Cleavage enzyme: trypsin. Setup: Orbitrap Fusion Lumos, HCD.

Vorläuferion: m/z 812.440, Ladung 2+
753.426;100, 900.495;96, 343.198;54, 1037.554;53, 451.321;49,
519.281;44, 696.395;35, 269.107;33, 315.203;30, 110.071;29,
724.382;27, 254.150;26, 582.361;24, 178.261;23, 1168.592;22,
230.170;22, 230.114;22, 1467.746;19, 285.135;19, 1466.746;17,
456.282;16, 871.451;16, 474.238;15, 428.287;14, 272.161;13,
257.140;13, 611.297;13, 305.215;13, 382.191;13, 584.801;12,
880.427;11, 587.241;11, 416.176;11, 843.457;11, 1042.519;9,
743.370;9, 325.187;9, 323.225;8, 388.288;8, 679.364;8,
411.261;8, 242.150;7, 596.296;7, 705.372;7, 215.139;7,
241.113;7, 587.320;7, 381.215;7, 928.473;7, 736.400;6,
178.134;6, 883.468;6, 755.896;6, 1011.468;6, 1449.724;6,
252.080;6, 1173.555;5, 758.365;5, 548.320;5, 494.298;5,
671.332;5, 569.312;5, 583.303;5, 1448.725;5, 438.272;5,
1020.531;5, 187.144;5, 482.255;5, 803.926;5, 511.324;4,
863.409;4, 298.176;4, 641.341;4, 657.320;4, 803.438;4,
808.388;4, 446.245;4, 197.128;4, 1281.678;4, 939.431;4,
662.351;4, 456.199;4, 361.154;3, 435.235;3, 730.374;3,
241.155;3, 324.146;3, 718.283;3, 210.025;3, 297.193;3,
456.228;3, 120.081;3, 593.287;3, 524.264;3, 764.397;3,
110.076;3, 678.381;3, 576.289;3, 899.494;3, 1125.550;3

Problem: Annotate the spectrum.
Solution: 451.32: y1 +K(tmtpro) | 582.36: y2 +M | 753.43: y4 +GN | 900.50: y5 +F | 1037.55: y6 +H | 519.28: y6²⁺ | 1168.59: y7 +M | 584.80: y7²⁺ | 1281.68: y8 +I | 641.34: y8²⁺ | 705.37: y10²⁺ +GA | 755.90: y11²⁺ +T | 215.14: b2 +LT | 272.16: b3 +G | 343.20: b4 +A | 456.28: b5 +I | 587.32: b6 +M | 724.38: b7 +H | 871.45: b8 +F | 928.47: b9 +G | 1042.52: b10 +N | 1173.56: b11 +M | 736.40: y4-NH3 | 883.47: y5-NH3 | 1020.53: y6-NH3 | 576.29: y7-NH3²⁺ | 197.13: b2-H2O | 254.15: b3-H2O | 325.19: b4-H2O | 438.27: b5-H2O | 569.31: b6-H2O | 187.14: a2 | 315.20: a4 | 428.29: a5 | 843.46: a8 | 803.44: p-H2O²⁺ | 803.93: p-NH3²⁺ | 230.11: TGA internal | 241.11: MH-CO internal | 242.15: GAI internal | 257.14: HF-CO internal | 269.11: MH internal | 285.14: HF internal | 382.19: IMH internal | 416.18: MHF internal | 456.20: HFGN internal | 110.07: imm H | 120.08: imm F | 305.22: cleaved tag

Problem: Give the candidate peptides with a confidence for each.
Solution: LTGAIMHFGNMK(tmtpro) - confident, 99%

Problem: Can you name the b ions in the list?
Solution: b2, b3, b4, b5, b6, b7, b8, b9, b10 and b11.